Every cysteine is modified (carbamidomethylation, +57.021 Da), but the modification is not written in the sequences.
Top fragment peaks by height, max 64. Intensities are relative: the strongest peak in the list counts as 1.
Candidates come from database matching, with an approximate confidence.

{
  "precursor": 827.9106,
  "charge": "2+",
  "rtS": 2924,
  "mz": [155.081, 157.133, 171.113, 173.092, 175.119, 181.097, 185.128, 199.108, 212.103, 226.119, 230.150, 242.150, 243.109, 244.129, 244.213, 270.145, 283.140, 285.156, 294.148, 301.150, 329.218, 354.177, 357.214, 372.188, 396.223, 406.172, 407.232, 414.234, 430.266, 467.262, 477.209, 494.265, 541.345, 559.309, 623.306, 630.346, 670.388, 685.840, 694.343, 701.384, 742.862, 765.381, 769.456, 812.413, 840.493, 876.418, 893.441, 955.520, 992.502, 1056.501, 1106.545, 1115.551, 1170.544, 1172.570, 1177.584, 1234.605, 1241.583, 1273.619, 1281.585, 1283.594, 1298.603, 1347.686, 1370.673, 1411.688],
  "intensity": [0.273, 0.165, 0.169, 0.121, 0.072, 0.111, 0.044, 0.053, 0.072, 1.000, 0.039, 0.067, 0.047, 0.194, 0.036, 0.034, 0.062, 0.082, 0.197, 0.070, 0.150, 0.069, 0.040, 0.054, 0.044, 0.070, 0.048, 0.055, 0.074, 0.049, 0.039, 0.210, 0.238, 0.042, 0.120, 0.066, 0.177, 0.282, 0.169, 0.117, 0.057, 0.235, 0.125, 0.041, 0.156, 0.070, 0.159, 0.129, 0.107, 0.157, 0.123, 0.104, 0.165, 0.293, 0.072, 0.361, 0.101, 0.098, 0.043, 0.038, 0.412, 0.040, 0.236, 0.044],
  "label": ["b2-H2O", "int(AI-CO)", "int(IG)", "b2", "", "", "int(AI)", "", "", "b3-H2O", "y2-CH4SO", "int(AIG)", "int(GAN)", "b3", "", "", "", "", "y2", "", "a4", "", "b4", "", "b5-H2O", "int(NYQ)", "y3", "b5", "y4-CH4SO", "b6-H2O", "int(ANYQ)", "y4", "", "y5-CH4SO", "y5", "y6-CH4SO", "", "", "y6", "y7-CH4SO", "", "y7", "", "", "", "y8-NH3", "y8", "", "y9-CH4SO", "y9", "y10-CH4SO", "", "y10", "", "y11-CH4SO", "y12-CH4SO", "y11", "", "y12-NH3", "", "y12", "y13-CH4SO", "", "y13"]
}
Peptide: ATAIGANYQAAESIM[+15.9949]K (99%)
PTMs: oxidation on M15
Precursor error: +2.1 ppm
Bond coverage: 13 of 15
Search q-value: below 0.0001
Measured neutral mass: 1653.807 Da

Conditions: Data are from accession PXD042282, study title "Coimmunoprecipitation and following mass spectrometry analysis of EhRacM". Organism(s): Entamoeba histolytica HM-1:IMSS. Experimental condition: strain: HM-1:IMSS; material: trophozoites; genotype: empty vector (pEhEx-HA mock); treatment: DSP crosslinking; medium: BIS medium; extract: anti-HA co-immunoprecipitation eluate. Peptides were generated by digestion with trypsin. Tandem mass spectra were obtained on Orbitrap Fusion Lumos.